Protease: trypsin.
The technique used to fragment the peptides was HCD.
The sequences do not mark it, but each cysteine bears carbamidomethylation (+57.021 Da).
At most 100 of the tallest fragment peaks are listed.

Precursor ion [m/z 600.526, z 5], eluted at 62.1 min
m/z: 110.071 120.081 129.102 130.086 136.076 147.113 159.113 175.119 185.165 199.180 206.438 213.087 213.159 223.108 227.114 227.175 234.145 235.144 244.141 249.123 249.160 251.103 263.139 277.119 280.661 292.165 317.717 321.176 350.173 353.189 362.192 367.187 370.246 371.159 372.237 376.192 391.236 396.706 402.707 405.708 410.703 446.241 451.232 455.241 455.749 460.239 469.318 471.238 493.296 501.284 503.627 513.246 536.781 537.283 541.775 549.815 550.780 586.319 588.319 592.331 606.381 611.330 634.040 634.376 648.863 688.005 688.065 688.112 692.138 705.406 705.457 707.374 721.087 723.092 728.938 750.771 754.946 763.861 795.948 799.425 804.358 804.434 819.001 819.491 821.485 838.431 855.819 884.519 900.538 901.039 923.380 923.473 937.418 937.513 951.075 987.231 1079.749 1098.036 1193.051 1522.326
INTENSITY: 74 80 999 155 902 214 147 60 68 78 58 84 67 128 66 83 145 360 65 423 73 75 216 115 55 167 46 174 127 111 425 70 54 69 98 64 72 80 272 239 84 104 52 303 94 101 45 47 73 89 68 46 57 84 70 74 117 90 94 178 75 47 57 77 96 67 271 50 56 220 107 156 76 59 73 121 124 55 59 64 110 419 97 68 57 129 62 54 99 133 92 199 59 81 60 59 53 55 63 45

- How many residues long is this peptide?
  It contains 26 residues.

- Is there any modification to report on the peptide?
  No, there is none to report.

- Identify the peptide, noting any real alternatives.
  SRKESYSVYVYKVLKQVHPDTGISSK (99%)

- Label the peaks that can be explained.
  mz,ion
147.113,y1
234.145,y2
321.176,y3
592.331,y6
402.707,y8 2+
471.238,y9 2+
503.627,y14 3+
804.434,y21 3+
244.141,b2
372.237,b3
501.284,b4
588.319,b5
376.192,b6 2+
550.780,b9 2+
129.102,y1-H2O
130.086,y1-NH3
923.473,y9-H2O
227.114,b2-NH3
367.187,b6-H2O 2+
410.703,b7-H2O 2+
460.239,b8-H2O 2+
541.775,b9-H2O 2+
350.173,internal YSV
370.246,internal LKQ
371.159,internal PDTG
391.236,internal VYK
469.318,internal VLKQ
110.071,imm H
136.076,imm Y